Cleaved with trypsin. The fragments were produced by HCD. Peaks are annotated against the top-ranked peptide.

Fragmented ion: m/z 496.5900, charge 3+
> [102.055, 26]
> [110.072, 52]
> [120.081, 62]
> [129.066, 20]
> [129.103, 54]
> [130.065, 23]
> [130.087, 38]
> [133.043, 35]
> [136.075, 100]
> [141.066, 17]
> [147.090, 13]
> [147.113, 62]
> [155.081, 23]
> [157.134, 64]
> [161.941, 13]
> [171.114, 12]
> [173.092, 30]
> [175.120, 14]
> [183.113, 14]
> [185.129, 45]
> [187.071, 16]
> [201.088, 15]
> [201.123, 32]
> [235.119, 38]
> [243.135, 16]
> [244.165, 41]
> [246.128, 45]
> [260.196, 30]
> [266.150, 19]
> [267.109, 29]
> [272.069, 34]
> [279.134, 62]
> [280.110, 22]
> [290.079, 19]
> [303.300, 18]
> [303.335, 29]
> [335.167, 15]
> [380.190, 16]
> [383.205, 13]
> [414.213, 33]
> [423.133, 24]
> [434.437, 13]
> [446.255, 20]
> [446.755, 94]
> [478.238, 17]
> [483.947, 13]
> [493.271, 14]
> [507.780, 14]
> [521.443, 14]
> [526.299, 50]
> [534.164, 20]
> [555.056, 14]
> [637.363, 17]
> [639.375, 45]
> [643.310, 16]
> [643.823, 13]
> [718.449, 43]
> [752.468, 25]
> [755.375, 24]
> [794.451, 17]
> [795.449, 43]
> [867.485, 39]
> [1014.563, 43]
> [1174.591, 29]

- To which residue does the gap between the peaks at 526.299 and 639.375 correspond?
  The observed gap, 113.076, agrees with the residue mass of leucine or isoleucine (L/I), 113.084.

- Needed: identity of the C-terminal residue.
  That is lysine (K).

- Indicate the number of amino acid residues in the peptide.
  Number of residues: 12.

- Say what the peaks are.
  147.113 y1, 260.196 y2, 526.299 y4, 639.375 y5, 752.468 y6, 867.485 y7, 1014.563 y8, 507.780 y8++, 1174.591 y9, 185.129 b2, 129.103 y1-H2O, 130.087 y1-NH3, 643.310 y10-H2O++, 157.134 a2, 380.190 int. LHE, 423.133 int. C[Carbamidomethyl]FD, 102.055 immonium E, 110.072 immonium H, 120.081 immonium F, 133.043 immonium C(cam)

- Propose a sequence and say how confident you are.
  #1 LAEC[Carbamidomethyl]FDILHELK | very strong, 99%

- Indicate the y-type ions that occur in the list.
  y1, y2, y4, y5, y6, y7, y8 and y9.

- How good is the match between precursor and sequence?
  Theoretical m/z 496.5903; mass error -0.6 ppm.